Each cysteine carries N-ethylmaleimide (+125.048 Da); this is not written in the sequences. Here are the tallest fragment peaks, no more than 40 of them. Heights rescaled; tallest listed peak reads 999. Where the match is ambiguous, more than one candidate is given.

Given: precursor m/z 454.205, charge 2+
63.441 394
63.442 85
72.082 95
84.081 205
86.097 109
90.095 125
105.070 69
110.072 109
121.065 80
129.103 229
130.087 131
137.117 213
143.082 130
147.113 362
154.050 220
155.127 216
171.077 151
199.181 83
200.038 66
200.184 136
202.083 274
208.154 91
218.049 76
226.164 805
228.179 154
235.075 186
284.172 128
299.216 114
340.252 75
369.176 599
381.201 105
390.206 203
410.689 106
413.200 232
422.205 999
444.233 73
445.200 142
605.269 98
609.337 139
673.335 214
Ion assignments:
* 422.205 = precursor-CH4SO++
* 147.113 = y1
* 129.103 = y1-H2O
* 673.335 = y5
* 84.081 = K-NH3 immonium
* 235.075 = b2
* 171.077 = b2-CH4SO
* 445.200 = precursor-H2O++
* 609.337 = y5-CH4SO
* 130.087 = y1-NH3
* 284.172 = y2
* 86.097 = L/I immonium
* 110.072 = H immonium
* 410.689 = y6++
Plausible peptides:
- SM(ox)M(ox)ELHK (99%)
Modifications: oxidation on M2 and oxidation on M3
Theoretical neutral mass: 906.3939 Da
Bond coverage: 4 of 6
Protein match: Serine/threonine-protein kinase polo (polo, P52304)
Taxon: Drosophila melanogaster
Precursor neutral mass: 906.395 Da
Order not fixed by the main ion series: M3-L5

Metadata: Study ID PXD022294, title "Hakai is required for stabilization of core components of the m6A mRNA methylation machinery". Taxonomy: Drosophila melanogaster. Sample conditions: strain: S2R+; material: cells; silac mix: Hakai knockdown (heavy) vs lacZ control knockdown (light), forward. The proteins underwent trypsin digestion. The instrument was Q Exactive Plus, and the fragmentation method was HCD.